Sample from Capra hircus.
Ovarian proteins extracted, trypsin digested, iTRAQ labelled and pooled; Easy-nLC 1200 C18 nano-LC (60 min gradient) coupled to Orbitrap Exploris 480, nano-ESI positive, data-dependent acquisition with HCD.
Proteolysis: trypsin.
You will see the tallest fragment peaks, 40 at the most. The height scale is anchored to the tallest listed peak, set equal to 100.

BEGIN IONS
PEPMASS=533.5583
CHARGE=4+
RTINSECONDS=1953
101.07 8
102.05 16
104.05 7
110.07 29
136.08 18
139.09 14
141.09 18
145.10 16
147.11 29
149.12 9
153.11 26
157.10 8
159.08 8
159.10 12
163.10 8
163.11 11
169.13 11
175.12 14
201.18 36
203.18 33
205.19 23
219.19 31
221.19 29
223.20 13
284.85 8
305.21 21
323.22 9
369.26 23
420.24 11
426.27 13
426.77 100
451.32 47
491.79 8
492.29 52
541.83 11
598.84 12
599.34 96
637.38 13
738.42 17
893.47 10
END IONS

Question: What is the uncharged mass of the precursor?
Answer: It is 2130.204 Da, since (m/z − 1.00728) × 4 gives that value.

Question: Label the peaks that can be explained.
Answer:
102.05  imm(E)
104.05  imm(M)
159.08  int. TG
305.21  tag ion
369.26  b1++
426.77  b2++
451.32  y1
492.29  b3++
541.83  b4++
599.34  b5++
637.38  y3
738.42  y4

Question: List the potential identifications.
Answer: [iTRAQ8plex]-K[iTRAQ8plex]DMVDPVTGEK[iTRAQ8plex]
Certainty: 0.99

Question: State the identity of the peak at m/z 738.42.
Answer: The peak at m/z 738.42 is y4: the last 4 residues (TGEK), charge 1+.